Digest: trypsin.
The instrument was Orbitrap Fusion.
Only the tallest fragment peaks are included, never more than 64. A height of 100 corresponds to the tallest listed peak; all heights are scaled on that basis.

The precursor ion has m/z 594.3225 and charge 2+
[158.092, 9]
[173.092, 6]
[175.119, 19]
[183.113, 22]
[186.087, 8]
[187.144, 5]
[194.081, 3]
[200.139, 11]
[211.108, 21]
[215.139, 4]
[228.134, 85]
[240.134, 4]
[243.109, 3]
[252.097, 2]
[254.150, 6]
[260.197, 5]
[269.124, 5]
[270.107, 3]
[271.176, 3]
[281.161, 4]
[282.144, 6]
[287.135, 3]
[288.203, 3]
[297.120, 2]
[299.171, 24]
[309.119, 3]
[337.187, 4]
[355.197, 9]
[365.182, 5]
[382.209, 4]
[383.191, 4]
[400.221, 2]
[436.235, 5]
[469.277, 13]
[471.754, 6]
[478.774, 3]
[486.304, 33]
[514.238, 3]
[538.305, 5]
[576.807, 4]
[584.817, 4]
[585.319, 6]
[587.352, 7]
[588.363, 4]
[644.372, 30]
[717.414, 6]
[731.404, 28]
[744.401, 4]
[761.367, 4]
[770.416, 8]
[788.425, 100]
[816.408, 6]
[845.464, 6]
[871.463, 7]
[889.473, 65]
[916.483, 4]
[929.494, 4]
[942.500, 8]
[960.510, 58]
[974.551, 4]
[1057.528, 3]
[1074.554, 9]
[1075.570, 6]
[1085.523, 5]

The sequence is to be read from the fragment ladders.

The precursor's neutral mass is 1186.630 Da, given m/z 594.3225 and charge 2+.

The y-ion series, read from the C-terminus, with a start of 19.018 (water plus a proton):
y1 175.119: +156.101 = R
y2 288.203: +113.084 = L/I
y4 486.304: +198.101 = a gap consistent with P + T
y5 587.352: +101.048 = T
y6 644.372: +57.020 = G
y7 731.404: +87.032 = S
y8 788.425: +57.021 = G
y9 889.473: +101.048 = T
y10 960.510: +71.037 = A
y11 1074.554: +114.044 = N
Last y ion to whole peptide (MH+): 113.08 = L/I

b series, read from the N-terminus, starting from a proton (1.007):
b2 228.134: +227.127 = a gap consistent with A + R, or L/I + N, or Q + V
b3 299.171: +71.037 = A
b4 400.221: +101.050 = T

Reading, N- to C-terminus: LNATGSGT<198.101>LR (unresolved stretches are given as masses). L is written for L/I.

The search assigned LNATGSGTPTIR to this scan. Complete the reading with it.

- PT: calculated 198.100, observed 198.101
Its calculated mass is 1186.631 Da, and the precursor gives 1186.630.

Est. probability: 0.99
Labelled peaks: y1 175.119, y2 288.203, y4 486.304, y5 587.352, y6 644.372, y7 731.404, y8 788.425, y9 889.473, y10 960.510, y11 1074.554, b2 228.134, b3 299.171, b4 400.221, y1-NH3 158.092, y4-NH3 469.277, y8-H2O 770.416, y9-H2O 871.463, y9-H2O 2+ 436.235, y10-H2O 942.500, y10-H2O 2+ 471.754, y11-NH3 1057.528, b2-NH3 211.108, b3-H2O 281.161, b3-NH3 282.144, b4-H2O 382.209, b4-NH3 383.191, a2 200.139, a3 271.176, prec-H2O 2+ 585.319, int. AT 173.092, int. NA 186.087, int. TI-CO 187.144, int. TI 215.139, int. NAT-H2O 269.124, int. NAT 287.135